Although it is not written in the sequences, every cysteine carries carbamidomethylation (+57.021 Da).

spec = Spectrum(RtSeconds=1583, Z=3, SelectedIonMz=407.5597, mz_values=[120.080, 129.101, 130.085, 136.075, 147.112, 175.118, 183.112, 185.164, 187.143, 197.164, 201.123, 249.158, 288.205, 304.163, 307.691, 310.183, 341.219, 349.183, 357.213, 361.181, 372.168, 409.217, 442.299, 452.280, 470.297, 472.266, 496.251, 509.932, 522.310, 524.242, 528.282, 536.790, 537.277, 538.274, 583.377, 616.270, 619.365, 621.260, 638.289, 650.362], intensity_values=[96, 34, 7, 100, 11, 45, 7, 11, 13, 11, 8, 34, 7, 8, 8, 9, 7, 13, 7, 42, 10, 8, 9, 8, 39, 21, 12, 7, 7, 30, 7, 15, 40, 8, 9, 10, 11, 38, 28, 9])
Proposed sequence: KVELINYGER
Probability: 99%
Mods: none | Calculated mass: 1219.6561 Da | Matched intensity: 47% | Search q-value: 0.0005 | Protein match: Uncharacterized helicase C28H8.3 (C28H8.3, Q09475) | Species: Caenorhabditis elegans | Residues whose order the peaks leave open: K1-E3
Peak labels: Imm-Y at 136.075, y1 at 175.118, y2 at 304.163, internal LIN at 341.219, b3 at 357.213, y3 at 361.181, a4 at 442.299, b4-H2O at 452.280, b4 at 470.297, y4 at 524.242, y9-NH3++ at 538.274, b5 at 583.377, y5-NH3 at 621.260, y5 at 638.289

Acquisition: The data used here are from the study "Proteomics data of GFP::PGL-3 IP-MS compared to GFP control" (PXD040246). Sample organism: Caenorhabditis elegans. Recorded for this sample: material: embryos; treatment: heat stress (26 °C); extract: GFP-Trap immunoprecipitation. Digest: trypsin. The fragmentation method was HCD, and the measurements were made on Orbitrap Exploris 480.